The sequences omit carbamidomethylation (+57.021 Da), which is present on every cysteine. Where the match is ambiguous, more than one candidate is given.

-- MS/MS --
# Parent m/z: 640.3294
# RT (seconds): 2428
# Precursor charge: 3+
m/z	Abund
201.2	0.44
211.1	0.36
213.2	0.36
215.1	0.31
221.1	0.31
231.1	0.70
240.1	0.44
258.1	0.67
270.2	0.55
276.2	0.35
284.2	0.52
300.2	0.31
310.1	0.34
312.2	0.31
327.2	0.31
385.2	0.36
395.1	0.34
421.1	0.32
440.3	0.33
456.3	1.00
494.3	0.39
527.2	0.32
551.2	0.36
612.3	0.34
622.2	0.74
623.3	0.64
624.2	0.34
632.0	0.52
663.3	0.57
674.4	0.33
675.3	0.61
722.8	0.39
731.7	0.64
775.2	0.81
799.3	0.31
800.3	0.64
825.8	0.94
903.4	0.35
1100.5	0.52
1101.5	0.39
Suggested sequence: IGVTSLTFSNVHGCGLQ(+0.98)K
Probability correct: 0.95
Mass error: +2.4 ppm | Bond coverage: 9 of 17 | Protein: Nitrogen regulatory PII-like protein (nrgB, Q07428) | Residues: 27-44 | Species: Bacillus subtilis | Precursor neutral mass: 1917.966 Da
Fragment assignments: 258.1 is y2-H2O | 270.2 is b3 | 276.2 is y2 | 551.2 is y10²⁺ or b11-H2O²⁺ | 663.3 is y6 | 675.3 is y12²⁺ | 731.7 is y13²⁺ | 775.2 is y14²⁺ | 800.3 is y7 | 825.8 is y15²⁺ | 903.4 is y17²⁺ | 1100.5 is y10 | 1101.5 is y10 M+1

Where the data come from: Organism: Bacillus subtilis subsp. subtilis NCIB 3610 = ATCC 6051 = DSM 10. The protein sample was treated with trypsin for digestion. Ion dissociation was performed by HCD. The fragment scans are low resolution (about ±0.5 m/z).